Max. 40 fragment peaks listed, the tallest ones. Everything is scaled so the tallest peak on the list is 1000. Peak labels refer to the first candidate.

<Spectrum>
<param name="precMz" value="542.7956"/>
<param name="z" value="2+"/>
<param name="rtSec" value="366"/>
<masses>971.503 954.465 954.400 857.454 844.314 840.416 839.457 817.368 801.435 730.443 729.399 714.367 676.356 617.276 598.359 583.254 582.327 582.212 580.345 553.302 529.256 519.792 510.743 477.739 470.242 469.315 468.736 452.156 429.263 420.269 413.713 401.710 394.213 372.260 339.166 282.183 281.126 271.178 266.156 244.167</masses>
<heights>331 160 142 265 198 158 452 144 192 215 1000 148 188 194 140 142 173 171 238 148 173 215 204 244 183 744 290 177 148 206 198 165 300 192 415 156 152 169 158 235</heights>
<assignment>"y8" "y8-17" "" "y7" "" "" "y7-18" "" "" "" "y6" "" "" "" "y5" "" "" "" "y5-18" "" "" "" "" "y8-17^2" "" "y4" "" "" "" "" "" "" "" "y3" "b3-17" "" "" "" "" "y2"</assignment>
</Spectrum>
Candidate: LNQMEPKPK, probability 99%
PTMs: none
Calculated mass: 1083.5747 Da
Matched intensity: 46%
Bonds covered: 7 of 8
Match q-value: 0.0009

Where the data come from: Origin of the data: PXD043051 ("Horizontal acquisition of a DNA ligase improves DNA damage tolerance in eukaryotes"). In terms of species, the sample is from Adineta vaga. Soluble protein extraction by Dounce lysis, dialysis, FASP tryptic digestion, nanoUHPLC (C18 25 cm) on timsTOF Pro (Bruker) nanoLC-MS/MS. Sample details: material: whole animal soluble protein extract. Enzyme: trypsin. The instrument used was timsTOF Pro.